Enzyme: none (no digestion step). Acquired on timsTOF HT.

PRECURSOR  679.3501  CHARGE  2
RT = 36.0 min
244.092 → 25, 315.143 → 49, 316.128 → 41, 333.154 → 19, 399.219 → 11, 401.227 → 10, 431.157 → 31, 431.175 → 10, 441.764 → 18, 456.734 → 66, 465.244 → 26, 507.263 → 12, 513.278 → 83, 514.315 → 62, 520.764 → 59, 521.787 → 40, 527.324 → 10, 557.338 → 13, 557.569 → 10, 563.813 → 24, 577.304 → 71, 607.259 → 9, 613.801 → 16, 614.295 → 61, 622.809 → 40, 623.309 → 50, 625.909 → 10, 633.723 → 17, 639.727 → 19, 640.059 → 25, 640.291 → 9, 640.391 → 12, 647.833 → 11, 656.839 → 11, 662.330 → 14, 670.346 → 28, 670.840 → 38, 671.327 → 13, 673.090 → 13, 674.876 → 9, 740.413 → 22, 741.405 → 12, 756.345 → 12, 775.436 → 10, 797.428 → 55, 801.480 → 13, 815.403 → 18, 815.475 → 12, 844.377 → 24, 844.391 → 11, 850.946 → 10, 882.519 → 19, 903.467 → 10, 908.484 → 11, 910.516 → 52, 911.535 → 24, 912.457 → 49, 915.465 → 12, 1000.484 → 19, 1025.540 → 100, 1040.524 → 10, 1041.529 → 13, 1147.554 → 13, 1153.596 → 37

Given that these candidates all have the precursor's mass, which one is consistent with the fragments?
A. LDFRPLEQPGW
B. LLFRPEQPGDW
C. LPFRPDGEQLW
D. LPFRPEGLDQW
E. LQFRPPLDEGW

Option D, LPFRPEGLDQW. Matched b and y ions: 3 for A, 3 for B, 11 for C, 14 for D and 3 for E.

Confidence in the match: confident, 99%
Peak assignments: 333.154 -> y2 | 844.377 -> y7 | 1000.484 -> y8 | 1147.554 -> y9 | 622.809 -> y10^2 | 514.315 -> b4 | 740.413 -> b6 | 797.428 -> b7 | 399.219 -> b7^2 | 910.516 -> b8 | 1025.540 -> b9 | 513.278 -> b9^2 | 1153.596 -> b10 | 577.304 -> b10^2 | 315.143 -> y2-H2O | 316.128 -> y2-NH3 | 431.157 -> y3-NH3 | 613.801 -> y10-H2O^2 | 614.295 -> y10-NH3^2 | 882.519 -> a8 | 670.346 -> prec-H2O^2 | 670.840 -> prec-NH3^2 | 244.092 -> int(DQ) | 401.227 -> int(PFR) | 640.291 -> int(PEGLDQ) | 623.309 -> y10^2 iso1